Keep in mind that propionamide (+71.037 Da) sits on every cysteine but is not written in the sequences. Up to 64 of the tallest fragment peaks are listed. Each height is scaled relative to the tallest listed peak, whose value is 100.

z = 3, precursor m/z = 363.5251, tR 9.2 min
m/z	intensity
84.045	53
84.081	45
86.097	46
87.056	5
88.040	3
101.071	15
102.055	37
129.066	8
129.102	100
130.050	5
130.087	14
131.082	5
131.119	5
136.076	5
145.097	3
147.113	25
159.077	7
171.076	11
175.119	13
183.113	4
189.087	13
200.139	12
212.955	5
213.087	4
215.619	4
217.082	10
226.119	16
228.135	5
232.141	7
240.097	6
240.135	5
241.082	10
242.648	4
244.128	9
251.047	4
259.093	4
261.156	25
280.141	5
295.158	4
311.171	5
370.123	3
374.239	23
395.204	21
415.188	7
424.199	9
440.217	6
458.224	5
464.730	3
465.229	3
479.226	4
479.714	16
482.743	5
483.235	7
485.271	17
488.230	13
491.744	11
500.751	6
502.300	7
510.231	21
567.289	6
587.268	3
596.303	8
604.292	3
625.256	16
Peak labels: 84.045 = imm E-H2O, 84.081 = imm K-NH3, 86.097 = imm L/I, 87.056 = imm N, 101.071 = imm Q, 102.055 = imm E, 129.102 = y1-H2O, 130.087 = y1-NH3, 131.082 = y2++, 147.113 = y1, 183.113 = b2-NH3, 200.139 = b2, 244.128 = y2-NH3, 261.156 = y2, 311.171 = b3-H2O, 374.239 = y3, 440.217 = b4-H2O, 458.224 = b4, 485.271 = y4-NH3, 500.751 = y8-NH3++, 502.300 = y4, 587.268 = b5
First choice: AKEEEQLNK [secure, 99%]
PTMs: none | Elemental formula: C45H77N13O18 | Calculated monoisotopic mass: 1087.5510 Da | Error: +2.3 ppm | Cleavages seen: 6 of 8 | Species: Bos taurus

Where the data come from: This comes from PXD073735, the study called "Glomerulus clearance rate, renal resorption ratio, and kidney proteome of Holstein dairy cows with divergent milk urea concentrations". The sample material stems from Bos taurus. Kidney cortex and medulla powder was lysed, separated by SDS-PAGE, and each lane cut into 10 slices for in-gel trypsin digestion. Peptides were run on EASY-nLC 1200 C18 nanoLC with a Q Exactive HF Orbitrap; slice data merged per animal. Sample details: strain: German Holstein; material: kidney cortex and medulla; medium: total mixed ration, 15% crude protein. Proteolytic enzyme: trypsin. Mass spectrometer: Q Exactive HF.